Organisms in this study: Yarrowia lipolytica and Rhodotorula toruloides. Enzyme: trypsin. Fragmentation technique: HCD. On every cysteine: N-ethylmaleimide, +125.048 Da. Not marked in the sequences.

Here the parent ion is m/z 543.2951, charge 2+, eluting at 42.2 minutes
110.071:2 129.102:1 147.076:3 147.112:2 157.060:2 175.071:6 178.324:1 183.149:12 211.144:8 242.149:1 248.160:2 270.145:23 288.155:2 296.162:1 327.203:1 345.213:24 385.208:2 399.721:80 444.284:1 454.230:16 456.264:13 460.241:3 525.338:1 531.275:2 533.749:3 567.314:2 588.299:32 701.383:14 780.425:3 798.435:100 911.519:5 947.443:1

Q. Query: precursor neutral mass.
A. First m/z − 1.00728, then × 2: 1084.576 Da.

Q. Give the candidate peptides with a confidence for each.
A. SSLPIGADPTK (confidence 99%)

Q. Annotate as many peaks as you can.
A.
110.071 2 ?
129.102 1 y1-H2O
147.076 3 a2
147.112 2 y1
157.060 2 b2-H2O
175.071 6 b2
178.324 1 ?
183.149 12 int LP-CO
211.144 8 int LP
242.149 1 int IGA
248.160 2 y2
270.145 23 b3-H2O
288.155 2 b3
296.162 1 ?
327.203 1 y3-H2O
345.213 24 y3
385.208 2 b4
399.721 80 y8++
444.284 1 ?
454.230 16 int PIGAD
456.264 13 y9++
460.241 3 y4
525.338 1 ?
531.275 2 y5
533.749 3 ?
567.314 2 ?
588.299 32 y6
701.383 14 y7
780.425 3 y8-H2O
798.435 100 y8
911.519 5 y9
947.443 1 ?

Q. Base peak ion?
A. mz=798.435; ion=y8; description=the last 8 residues (PIGADPTK), charge 1+